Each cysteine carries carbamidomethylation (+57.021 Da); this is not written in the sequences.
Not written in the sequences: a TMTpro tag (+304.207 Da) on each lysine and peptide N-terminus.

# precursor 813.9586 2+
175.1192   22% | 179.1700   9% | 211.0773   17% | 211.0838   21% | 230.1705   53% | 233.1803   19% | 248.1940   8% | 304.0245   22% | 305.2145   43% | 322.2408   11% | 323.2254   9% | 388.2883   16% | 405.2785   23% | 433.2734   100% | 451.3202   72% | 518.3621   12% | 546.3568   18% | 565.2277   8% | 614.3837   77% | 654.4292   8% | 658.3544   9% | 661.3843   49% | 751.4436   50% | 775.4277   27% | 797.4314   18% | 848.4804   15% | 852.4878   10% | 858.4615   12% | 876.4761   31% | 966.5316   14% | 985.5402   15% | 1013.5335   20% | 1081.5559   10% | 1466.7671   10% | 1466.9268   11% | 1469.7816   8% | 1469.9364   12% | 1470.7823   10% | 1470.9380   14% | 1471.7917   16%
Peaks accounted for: 451.3202 y1, 614.3837 y2, 751.4436 y3, 852.4878 y4, 966.5316 y5, 1081.5559 y6, 433.2734 b1, 546.3568 b2, 661.3843 b3, 775.4277 b4, 876.4761 b5, 1013.5335 b6, 858.4615 b5-18, 405.2785 a1, 518.3621 a2, 848.4804 a5, 985.5402 a6, 305.2145 intact tag
Hits:
1. QIDNTHYK	99%
Mods: only the fixed ones; Molecular formula: C60[13C]14H117N15[15N]4O21; Calculated mass: 1625.9023 Da; Precursor mass error: +0.2 ppm; Matched intensity: 64%; Backbone bonds with an ion: 7 of 7; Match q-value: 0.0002; Taxon: Rattus norvegicus; Stretches of unproven order: none

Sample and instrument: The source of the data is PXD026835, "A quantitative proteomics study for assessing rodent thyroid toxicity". The sample is from Rattus norvegicus. Sample conditions: strain: Wistar (RjHan:WI), male; material: liver; fraction: 1. Digested with trypsin. The peptide ions were fragmented by HCD; the mass spectrometer was Q Exactive HF.